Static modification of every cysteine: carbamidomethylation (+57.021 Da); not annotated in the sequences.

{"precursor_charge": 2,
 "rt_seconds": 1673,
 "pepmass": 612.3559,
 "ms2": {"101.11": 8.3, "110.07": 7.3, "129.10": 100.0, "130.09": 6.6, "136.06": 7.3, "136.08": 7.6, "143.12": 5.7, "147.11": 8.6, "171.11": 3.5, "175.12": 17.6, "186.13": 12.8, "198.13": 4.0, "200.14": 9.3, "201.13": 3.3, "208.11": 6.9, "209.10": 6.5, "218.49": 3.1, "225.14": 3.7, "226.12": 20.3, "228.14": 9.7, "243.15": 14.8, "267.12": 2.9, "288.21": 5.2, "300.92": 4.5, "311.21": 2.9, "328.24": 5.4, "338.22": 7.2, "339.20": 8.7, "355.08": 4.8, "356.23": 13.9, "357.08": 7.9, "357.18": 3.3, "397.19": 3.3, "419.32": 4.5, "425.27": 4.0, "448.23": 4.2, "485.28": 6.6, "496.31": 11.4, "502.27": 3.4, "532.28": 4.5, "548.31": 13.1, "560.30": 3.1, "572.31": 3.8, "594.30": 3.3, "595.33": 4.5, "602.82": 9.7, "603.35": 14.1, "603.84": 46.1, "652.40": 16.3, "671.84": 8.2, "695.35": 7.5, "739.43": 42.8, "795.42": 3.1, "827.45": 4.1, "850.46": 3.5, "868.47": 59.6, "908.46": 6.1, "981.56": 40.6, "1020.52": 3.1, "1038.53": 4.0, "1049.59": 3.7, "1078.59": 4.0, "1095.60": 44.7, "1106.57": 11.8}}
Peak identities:
101.11	a1
110.07	imm. H
143.12	internal-VA-CO
171.11	internal-VA
175.12	y1
200.14	internal-NI-CO
225.14	b2-H2O
226.12	b2-NH3
228.14	internal-NI
243.15	b2
288.21	y2
328.24	a3
338.22	b3-H2O
339.20	b3-NH3
356.23	b3
357.18	internal-NIE
425.27	y3
485.28	b4
496.31	y4
548.31	y10^2
572.31	b5
603.35	parent-H2O^2
603.84	parent-NH3^2
652.40	y6
739.43	y7
850.46	y8-H2O
868.47	y8
981.56	y9
1049.59	b10
1078.59	y10-NH3
1095.60	y10
Possible sequences:
1. KNIESGVAHIR [99%]
Chemical formula: C52H90N18O16 | Calculated monoisotopic mass: 1222.6782 Da | Share of listed intensity explained: 62% | Bonds covered: 9 of 10 | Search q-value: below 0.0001 | Source protein: Small ribosomal subunit protein uS11 (rpsK, A0A2R7ZU41) | Organism: Carnobacterium divergens | Observed mass: 1222.697 Da | Residues whose order the peaks leave open: G6-V7

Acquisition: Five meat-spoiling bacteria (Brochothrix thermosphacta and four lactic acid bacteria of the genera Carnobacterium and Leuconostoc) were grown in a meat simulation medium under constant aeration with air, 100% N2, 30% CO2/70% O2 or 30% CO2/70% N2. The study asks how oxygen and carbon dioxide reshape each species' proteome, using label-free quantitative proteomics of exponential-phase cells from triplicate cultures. Recorded for this sample: material: bacterial cells; medium: meat simulation medium; time: exponential growth phase. The proteins were cleaved with trypsin. For these measurements the instrument was Q Exactive HF-X and fragmentation was done by HCD.